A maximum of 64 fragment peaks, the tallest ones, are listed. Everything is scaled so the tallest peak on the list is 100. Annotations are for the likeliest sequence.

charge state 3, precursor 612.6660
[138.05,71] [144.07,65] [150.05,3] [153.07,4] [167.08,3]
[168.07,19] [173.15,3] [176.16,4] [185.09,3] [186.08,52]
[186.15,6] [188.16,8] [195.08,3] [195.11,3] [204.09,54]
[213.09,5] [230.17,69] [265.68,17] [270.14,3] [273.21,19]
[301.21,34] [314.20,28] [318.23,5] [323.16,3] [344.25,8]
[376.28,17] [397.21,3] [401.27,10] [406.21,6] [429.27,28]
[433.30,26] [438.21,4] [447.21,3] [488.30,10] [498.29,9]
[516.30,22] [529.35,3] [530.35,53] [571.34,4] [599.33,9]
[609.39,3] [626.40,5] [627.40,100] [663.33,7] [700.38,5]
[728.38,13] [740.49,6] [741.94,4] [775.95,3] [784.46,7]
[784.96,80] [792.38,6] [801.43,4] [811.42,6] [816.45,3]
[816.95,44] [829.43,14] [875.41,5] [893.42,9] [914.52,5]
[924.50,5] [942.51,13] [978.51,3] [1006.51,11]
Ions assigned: 376.28 [y1] | 433.30 [y2] | 530.35 [y3] | 265.68 [y3²⁺] | 627.40 [y4] | 314.20 [y4²⁺] | 740.49 [y5] | 301.21 [b1] | 429.27 [b2] | 516.30 [b3] | 663.33 [b4] | 792.38 [b5] | 893.42 [b6] | 1006.51 [b7] | 609.39 [y4-H2O] | 498.29 [b3-H2O] | 599.33 [b4-CH4SO] | 728.38 [b5-CH4SO] | 829.43 [b6-CH4SO] | 875.41 [b6-H2O] | 942.51 [b7-CH4SO] | 273.21 [a1] | 401.27 [a2] | 488.30 [a3] | 978.51 [a7] | 138.05 [oxonium HexNAc fragment] | 144.07 [oxonium HexNAc fragment] | 168.07 [oxonium HexNAc-2H2O] | 186.08 [oxonium HexNAc-H2O] | 204.09 [oxonium HexNAc] | 816.95 [Y0²⁺] | 195.11 [internal PP] | 230.17 [tag ion]
Best match: (tmt)-AQSM(ox)ETLPPGK(tmt) plus O-linked sugar of composition HexNAc1 (+203.079 Da), site not determined
How sure: fairly high

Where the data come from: Organism: Homo sapiens. Sample conditions: run type: fraction series; strain: HaCaT; material: keratinocyte cell line; extract: Jacalin lectin enriched desialylated O-glycopeptides; method: TMT10plex, Orbitrap Fusion, HCD/ETD; mixed conditions: wild type, GALNT1 knockout, GALNT2 knockout, GALNT3 knockout (three clones each); fraction: high pH fraction 4. The proteins were cleaved with trypsin.